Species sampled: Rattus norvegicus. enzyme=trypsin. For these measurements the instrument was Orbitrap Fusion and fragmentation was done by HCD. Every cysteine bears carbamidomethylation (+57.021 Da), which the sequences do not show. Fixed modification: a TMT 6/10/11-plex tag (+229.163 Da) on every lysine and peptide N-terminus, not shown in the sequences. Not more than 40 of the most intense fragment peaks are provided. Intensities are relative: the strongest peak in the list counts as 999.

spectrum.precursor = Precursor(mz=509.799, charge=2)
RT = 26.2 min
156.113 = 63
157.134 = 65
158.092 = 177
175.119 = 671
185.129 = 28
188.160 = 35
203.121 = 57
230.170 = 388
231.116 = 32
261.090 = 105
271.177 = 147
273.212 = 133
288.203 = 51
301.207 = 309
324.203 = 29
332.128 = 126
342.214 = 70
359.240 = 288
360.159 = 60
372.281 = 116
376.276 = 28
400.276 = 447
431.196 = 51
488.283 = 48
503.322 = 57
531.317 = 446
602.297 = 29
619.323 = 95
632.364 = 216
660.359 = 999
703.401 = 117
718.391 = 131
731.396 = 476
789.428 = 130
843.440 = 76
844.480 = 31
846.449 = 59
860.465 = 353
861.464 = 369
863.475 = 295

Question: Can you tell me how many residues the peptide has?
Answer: Residues: 7.

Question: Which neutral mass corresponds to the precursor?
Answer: Mass (neutral) 1017.583 Da, computed as (m/z − 1.00728) × 2.

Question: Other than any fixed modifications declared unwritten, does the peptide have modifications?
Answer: The answer is no.

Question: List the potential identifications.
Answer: AVMEALR (99%)

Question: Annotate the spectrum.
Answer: {"175.119": "y1", "288.203": "y2", "359.240": "y3", "488.283": "y4", "619.323": "y5", "718.391": "y6", "301.207": "b1", "400.276": "b2", "531.317": "b3", "660.359": "b4", "731.396": "b5", "844.480": "b6", "158.092": "y1-NH3", "271.177": "y2-NH3", "342.214": "y3-NH3", "602.297": "y5-NH3", "273.212": "a1", "372.281": "a2", "503.322": "a3", "632.364": "a4", "703.401": "a5", "157.134": "int. AL-CO", "185.129": "int. AL", "203.121": "int. VM-CO", "231.116": "int. VM", "261.090": "int. ME", "332.128": "int. MEA", "360.159": "int. VME", "431.196": "int. VMEA", "230.170": "cleaved tag"}

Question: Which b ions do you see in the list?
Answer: b1, b2, b3, b4, b5 and b6.